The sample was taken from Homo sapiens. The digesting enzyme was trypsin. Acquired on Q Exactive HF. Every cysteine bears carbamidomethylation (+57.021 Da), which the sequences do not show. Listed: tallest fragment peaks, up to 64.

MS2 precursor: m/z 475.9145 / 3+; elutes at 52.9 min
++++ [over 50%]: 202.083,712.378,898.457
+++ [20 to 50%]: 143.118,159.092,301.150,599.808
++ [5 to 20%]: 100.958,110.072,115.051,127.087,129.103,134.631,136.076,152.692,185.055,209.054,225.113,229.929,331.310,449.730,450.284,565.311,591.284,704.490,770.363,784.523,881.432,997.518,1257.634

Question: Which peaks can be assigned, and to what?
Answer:
* 115.051 = b2
* 129.103 = y1-H2O
* 159.092 = imm W
* 202.083 = int SN
* 301.150 = int SNV
* 449.730 = y6²⁺
* 450.284 = y3
* 565.311 = y4
* 591.284 = y9-NH3²⁺
* 599.808 = y9²⁺
* 712.378 = y5
* 881.432 = y6-NH3
* 898.457 = y6
* 997.518 = y7

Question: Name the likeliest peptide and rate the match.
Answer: GGISNVWFDRFK
P(correct): 0.99

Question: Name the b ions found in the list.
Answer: b2.

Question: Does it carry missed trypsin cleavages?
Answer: Count: 1. Location: after R10.

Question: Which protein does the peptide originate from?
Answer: Lysophospholipase-like protein 1 (LYPLAL1, Q5VWZ2), residues 71 to 82.

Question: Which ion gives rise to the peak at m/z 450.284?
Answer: The signal at m/z 450.284 corresponds to y3, namely the last 3 residues (RFK), charge 1+.